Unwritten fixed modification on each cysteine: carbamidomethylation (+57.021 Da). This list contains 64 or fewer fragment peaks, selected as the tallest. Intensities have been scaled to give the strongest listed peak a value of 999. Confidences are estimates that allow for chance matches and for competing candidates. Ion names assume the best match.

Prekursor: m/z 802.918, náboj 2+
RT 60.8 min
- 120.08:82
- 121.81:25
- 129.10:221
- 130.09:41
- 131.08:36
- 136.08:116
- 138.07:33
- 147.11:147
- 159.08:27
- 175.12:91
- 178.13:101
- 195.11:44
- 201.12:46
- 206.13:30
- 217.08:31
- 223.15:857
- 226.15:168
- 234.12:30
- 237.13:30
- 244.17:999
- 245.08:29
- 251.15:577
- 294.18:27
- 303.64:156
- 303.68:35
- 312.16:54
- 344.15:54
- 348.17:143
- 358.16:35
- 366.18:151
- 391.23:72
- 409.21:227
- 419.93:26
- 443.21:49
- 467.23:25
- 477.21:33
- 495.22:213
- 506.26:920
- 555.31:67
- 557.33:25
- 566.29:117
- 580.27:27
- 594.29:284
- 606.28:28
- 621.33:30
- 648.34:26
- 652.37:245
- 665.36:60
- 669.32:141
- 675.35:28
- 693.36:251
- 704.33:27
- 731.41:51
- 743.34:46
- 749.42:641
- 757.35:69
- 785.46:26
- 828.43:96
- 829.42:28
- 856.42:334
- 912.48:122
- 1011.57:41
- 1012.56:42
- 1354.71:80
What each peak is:
m/z 244.17: y2
m/z 506.26: int(PPPVD)
m/z 223.15: a2
m/z 749.42: y7
m/z 251.15: b2
m/z 856.42: b7
m/z 594.29: b5
m/z 693.36: b6
m/z 652.37: y6
m/z 409.21: int(PPVD)
m/z 129.10: y1-18
m/z 495.22: b4
m/z 226.15: y2-18
m/z 366.18: b3
m/z 147.11: y1
m/z 348.17: b3-18
m/z 912.48: y8
m/z 566.29: a5
m/z 136.08: immonium Y
m/z 391.23: int(PPPV)
m/z 555.31: y5
m/z 665.36: a6
m/z 312.16: int(PVD)
m/z 344.15: int(DEV)
m/z 731.41: y7-18
m/z 443.21: int(DEVV)
m/z 195.11: int(PP)
m/z 130.09: y1-17
m/z 358.16: int(IDE)
m/z 217.08: int(DE-28)
m/z 245.08: int(DE)
m/z 675.35: b6-18
m/z 294.18: int(PPV)
m/z 467.23: a4
Match: HIDEVVYPPPVDPK
Confidence: near certain
Chemical formula: C75H113N17O22
Theoretical neutral mass: 1603.8246 Da
Bonds covered: 10 of 13
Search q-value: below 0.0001
From protein: Fatty acyl-CoA reductase 1 (FAR1, Q8WVX9)
Residues: 162-175
Taxon: Homo sapiens
Residues whose order the peaks leave open: H1-I2, P10-D12

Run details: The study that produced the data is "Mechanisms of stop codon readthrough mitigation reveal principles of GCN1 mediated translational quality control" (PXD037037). The study covers Caenorhabditis elegans and Homo sapiens. The protease here was trypsin. How were the spectra acquired? On Q Exactive HF, using HCD.